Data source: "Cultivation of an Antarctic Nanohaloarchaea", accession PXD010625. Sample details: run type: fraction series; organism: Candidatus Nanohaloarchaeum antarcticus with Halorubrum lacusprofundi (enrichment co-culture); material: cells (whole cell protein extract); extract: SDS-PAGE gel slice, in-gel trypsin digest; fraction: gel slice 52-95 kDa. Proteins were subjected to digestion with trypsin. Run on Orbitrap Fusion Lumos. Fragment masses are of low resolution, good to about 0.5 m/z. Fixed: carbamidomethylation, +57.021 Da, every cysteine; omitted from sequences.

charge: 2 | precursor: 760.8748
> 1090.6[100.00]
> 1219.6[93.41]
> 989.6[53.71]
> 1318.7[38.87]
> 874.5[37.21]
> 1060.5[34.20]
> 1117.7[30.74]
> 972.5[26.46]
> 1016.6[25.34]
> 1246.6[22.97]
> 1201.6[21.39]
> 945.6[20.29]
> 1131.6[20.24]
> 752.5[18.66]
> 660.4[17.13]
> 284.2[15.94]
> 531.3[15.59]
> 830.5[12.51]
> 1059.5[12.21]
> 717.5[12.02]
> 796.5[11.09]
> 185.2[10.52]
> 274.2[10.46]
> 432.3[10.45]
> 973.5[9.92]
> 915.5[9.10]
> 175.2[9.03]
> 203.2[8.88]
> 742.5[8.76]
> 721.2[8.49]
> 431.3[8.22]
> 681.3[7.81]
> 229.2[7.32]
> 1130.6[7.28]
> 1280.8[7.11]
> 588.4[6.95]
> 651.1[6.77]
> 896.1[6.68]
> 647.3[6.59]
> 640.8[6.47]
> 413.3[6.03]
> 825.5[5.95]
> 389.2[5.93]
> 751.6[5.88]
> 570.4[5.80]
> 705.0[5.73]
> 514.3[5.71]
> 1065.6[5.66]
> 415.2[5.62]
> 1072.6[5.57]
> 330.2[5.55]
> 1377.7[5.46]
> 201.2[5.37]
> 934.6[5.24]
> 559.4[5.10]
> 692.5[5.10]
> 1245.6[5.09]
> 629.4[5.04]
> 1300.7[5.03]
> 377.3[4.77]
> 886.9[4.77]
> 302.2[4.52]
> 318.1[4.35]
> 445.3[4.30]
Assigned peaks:
  175.2 y(1)+ or a(2)+
  185.2 b(2)-H2O+
  203.2 b(2)+
  274.2 a(3)+
  284.2 b(3)-H2O+
  302.2 b(3)+
  413.3 b(4)-H2O+
  415.2 y(3)-NH3+
  431.3 b(4)+
  432.3 y(3)+
  531.3 y(4)+
  629.4 b(6)-H2O+
  647.3 b(6)+
  660.4 y(5)+
  742.5 b(7)-H2O+
  874.5 y(7)+
  972.5 b(9)-H2O+ or y(8)-NH3+
  989.6 y(8)+
  1072.6 y(9)-H2O+
  1090.6 y(9)+
  1201.6 y(10)-H2O+
  1219.6 y(10)+
  1300.7 y(11)-H2O+
  1318.7 y(11)+
Proposed peptide: TTVETDITEVQER
Match probability: 99%
Next best: none
Elemental formula: C62H105N17O27; Precursor mass error: -1.0 ppm; Bonds covered: 8 of 12; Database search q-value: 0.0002; Neutral mass: 1519.735 Da; Residues whose order the peaks leave open: I7-T8, Q11-R13